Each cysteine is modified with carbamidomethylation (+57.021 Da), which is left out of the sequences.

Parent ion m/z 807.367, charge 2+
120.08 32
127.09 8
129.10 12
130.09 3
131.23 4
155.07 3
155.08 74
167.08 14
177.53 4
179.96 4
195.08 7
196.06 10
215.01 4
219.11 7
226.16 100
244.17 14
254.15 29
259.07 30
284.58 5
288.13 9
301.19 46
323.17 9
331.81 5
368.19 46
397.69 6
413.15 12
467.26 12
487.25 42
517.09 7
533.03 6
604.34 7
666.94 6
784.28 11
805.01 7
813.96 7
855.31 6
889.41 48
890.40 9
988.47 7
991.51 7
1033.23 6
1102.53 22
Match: (pyro)-QM(ox)PGVNVTWDGEGPK
How sure: 99%
Modifications: cyclisation to pyroglutamate on the N-terminus and oxidation on M2; Molecular formula: C70H104N18O24S; Calculated monoisotopic mass: 1612.7192 Da; Intensity explained: 61%; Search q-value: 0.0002; Organism: Mus musculus; Observed mass: 1612.719 Da
What each peak is:
ion	m/z
y1-H2O	129.10
y1-NH3	130.09
b2-CH4SO	195.08
y2-H2O	226.16
y2	244.17
internal-PGV	254.15
b2	259.07
y3	301.19
internal-PGVN	368.19
b4	413.15
internal-PGVNV	467.26
y5	487.25
y8	889.41
y9	988.47
y10	1102.53

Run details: Taxon: Mus musculus. Conditions of this sample: material: heart mitochondria; extract: digitonin, BN-PAGE gel slices. Enzyme used for proteolysis: trypsin. Which instrument? Q Exactive. Where isotope peaks gave a fragment's charge, it was converted to its singly charged m/z.